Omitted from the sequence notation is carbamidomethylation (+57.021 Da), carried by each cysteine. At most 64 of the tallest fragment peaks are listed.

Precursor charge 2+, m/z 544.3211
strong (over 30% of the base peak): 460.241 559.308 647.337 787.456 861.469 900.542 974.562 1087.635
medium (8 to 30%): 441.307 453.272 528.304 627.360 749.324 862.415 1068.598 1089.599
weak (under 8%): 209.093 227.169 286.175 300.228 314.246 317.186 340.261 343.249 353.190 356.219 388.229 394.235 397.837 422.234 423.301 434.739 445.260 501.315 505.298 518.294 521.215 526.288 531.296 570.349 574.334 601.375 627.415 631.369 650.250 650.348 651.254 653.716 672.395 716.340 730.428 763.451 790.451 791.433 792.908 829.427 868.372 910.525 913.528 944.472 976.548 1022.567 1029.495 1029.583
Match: ILK[+86.0368]ETELR (0.90)
Modified residues: hydroxyisobutyrylation on K3; Elemental formula: C48H86N12O16; Calculated mass: 1086.6285 Da; Mass error: -0.8 ppm; Explained intensity: 42%; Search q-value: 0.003; From protein: Receptor tyrosine-protein kinase erbB-2 (Erbb2, P70424); Observed mass: 1086.628 Da; Stretches of unproven order: T5-L7
Peaks accounted for: 422.23 = y6-H2O^2 | 423.30 = b3-H2O | 441.31 = b3 | 518.29 = y4 | 570.35 = b4 | 647.34 = y5 | 861.47 = y6 | 913.53 = b7 | 974.56 = y7 | 1087.64 = parent

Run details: The sample was taken from Mus musculus. Sample details: material: kidney. Digestion enzyme: trypsin. The measurements were made on timsTOF Pro. Processing: isotope clusters collapsed and converted to charge 1; other peaks left as measured.